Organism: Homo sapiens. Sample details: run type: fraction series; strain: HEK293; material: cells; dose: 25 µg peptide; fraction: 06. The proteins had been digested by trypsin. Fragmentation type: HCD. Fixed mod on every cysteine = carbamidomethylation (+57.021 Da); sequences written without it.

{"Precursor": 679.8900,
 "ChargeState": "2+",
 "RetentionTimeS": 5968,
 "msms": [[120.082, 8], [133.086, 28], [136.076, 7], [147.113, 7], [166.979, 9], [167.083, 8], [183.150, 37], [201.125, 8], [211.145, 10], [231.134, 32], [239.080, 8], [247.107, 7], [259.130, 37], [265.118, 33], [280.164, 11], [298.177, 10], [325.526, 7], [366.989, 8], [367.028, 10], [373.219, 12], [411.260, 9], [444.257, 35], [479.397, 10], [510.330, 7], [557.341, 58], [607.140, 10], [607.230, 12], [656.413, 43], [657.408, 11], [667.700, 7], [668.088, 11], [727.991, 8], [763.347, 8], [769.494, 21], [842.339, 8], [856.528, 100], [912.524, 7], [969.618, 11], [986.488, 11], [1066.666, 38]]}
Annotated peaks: 373.219 is y3 +PTR; 444.257 is y4 +A; 557.341 is y5 +L; 656.413 is y6 +V; 769.494 is y7 +L; 856.528 is y8 +S; 969.618 is y9 +I; 1066.666 is y10 +P; 265.118 is a2; 183.150 is internal PI-CO; 201.125 is internal IS; 211.145 is internal PI; 280.164 is internal PIS-H2O; 298.177 is internal PIS; 411.260 is internal PISL; 510.330 is internal PISLV; 136.076 is imm(Y)
Match: Q[Deamidated]YPISLVLAPTR 0.98
Matched intensity: 62%
Bond coverage: 8 of 11
Precursor neutral mass: 1357.765 Da
Order not shown by the fragments: Q1-Y2, P10-R12